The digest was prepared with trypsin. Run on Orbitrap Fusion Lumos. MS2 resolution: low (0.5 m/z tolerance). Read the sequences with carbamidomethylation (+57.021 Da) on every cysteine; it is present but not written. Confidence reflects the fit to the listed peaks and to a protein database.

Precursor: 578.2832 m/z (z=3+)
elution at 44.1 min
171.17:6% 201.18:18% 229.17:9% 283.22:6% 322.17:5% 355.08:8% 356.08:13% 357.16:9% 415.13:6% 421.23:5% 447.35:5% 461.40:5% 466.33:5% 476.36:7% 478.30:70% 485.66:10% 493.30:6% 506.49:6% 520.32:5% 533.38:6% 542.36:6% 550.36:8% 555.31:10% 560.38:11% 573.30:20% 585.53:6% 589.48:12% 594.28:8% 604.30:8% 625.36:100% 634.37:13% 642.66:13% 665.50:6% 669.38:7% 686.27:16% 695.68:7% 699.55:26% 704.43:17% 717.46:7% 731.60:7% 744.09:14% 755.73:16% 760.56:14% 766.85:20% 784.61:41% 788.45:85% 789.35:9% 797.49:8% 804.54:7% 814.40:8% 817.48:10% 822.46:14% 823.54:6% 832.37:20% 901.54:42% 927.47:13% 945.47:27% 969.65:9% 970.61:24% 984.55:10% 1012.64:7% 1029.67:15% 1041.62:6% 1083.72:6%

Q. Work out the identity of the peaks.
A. 201.18 -> a2; 229.17 -> b2; 322.17 -> y2; 421.23 -> y3; 478.30 -> y4; 573.30 -> b5; 625.36 -> y5; 686.27 -> b6-H2O; 704.43 -> b6; 744.09 -> y12-H2O++; 788.45 -> y6; 789.35 -> y6 13C; 814.40 -> b7-H2O; 832.37 -> b7; 901.54 -> y7; 927.47 -> b8-H2O; 945.47 -> b8; 1029.67 -> y8

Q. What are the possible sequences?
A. DLQDTMQLYFGVFR
Confidence: firm, 99%
Competing matches: none close

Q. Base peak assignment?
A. The peak at m/z 625.36 belongs to y5, i.e. the last 5 residues (FGVFR), charge 1+.

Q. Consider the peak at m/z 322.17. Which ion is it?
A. For m/z 322.17, the assignment is y2: the last 2 residues (FR), charge 1+.

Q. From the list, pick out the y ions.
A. y2, y3, y4, y5, y6, y7 and y8.

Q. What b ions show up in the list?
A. b2, b5, b6, b7 and b8.